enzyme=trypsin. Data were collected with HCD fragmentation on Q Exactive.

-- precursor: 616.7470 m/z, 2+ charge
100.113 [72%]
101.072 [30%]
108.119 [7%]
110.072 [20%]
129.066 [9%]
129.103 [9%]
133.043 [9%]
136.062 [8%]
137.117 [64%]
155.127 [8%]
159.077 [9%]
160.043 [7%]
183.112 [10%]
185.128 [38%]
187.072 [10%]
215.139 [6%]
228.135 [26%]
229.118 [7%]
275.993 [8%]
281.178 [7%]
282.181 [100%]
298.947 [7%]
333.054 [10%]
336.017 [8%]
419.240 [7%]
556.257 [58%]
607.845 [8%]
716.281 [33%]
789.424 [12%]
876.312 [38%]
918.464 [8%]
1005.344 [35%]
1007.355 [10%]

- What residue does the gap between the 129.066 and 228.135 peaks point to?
  That is a gap of 99.069, so it matches valine (V) (residue mass 99.068).

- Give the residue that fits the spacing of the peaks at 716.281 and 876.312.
  The distance between the peaks is 160.031, which fits the residue mass of cysteine (C) with carbamidomethylation, 160.031.

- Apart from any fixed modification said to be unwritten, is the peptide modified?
  Yes, as follows: carbamidomethylation on C5, carbamidomethylation on C6, carbamidomethylation on C9 and a heavy SILAC label on R10.

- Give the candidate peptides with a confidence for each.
  * GAVEC[Carbamidomethyl]C[Carbamidomethyl]PNC[Carbamidomethyl]R[Label:13C(6)15N(4)] (99%)

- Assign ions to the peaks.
  101.072 a2, 129.066 b2, 133.043 imm. C(cam), 185.128 y1, 228.135 b3, 556.257 y4, 716.281 y5, 876.312 y6, 1005.344 y7